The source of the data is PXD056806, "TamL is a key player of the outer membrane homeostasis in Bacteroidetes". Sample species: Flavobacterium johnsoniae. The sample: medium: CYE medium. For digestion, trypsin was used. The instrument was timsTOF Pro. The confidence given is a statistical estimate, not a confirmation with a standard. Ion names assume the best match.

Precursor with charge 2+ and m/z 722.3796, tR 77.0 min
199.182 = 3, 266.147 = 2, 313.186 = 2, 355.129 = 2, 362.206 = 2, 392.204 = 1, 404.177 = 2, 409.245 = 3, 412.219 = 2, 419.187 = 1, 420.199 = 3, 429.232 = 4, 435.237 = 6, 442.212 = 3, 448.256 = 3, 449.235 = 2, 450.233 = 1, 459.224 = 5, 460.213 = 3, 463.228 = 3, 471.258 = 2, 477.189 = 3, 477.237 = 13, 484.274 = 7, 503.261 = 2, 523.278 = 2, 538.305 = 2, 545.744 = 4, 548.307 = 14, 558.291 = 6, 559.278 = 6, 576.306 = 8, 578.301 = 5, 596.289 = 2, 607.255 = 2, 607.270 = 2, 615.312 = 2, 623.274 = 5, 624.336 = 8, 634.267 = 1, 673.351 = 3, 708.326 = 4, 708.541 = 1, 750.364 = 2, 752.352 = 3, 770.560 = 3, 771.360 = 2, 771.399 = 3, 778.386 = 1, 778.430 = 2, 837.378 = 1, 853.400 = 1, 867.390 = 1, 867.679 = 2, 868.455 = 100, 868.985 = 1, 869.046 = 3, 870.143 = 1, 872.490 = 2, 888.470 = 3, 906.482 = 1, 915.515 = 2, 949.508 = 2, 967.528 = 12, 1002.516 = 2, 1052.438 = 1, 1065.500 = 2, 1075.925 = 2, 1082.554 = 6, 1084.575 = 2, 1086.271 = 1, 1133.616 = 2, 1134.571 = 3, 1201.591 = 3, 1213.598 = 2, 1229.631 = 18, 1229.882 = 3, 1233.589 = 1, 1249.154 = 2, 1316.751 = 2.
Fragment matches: b3 = 362.206, y3 = 409.245, b4-H2O = 459.224, b4 = 477.237, y8^2+ = 484.274, a5 = 548.307, b5-H2O = 558.291, b5 = 576.306, y10^2+ = 615.312, y5 = 624.336, b6 = 673.351, y6 = 771.399, y7 = 868.455, y8-H2O = 949.508, y8 = 967.528, y9 = 1082.554, y10 = 1229.631
Candidate: TIFDVPFSQYVK
Match probability: 0.99
Modified residues: none
Formula: C70H102N14O19
Monoisotopic mass: 1442.7446 Da
Precursor mass error: +0.1 ppm
Intensity explained: 59%
Measured neutral mass: 1442.745 Da
Order not fixed by the main ion series: T1-I2, S8-Q9, Y10-K12